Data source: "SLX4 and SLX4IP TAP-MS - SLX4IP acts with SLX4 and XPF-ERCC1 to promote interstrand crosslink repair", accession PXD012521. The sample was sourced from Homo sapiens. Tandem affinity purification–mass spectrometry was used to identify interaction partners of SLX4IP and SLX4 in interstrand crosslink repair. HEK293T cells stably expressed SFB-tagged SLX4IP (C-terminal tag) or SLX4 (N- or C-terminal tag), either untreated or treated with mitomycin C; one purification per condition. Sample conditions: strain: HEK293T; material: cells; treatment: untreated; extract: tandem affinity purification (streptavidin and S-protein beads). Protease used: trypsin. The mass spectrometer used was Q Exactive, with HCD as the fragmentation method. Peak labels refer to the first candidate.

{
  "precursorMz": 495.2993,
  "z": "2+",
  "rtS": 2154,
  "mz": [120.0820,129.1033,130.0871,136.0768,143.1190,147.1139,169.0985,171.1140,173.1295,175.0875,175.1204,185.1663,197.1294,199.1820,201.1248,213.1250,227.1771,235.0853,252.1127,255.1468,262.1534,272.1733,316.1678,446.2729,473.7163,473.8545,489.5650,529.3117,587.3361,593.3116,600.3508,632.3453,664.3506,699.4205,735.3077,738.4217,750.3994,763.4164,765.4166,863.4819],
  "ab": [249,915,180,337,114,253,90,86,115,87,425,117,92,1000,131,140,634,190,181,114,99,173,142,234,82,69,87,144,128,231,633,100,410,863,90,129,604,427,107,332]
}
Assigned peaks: 175.1204 y1; 199.1820 a2; 227.1771 b2; 262.1534 y2; 446.2729 y4; 529.3117 y5-CH4SO; 593.3116 y5; 600.3508 y6-CH4SO; 664.3506 y6; 699.4205 y7-CH4SO; 763.4164 y7
Shortlist:
1) LLVAM(+15.99)ALSR (confidence 0.99)
Modifications: oxidation on M5 | Theoretical neutral mass: 988.5739 Da | Precursor mass error: +10.2 ppm | Backbone bonds with an ion: 6 of 8 | Order not fixed by the main ion series: A6-L7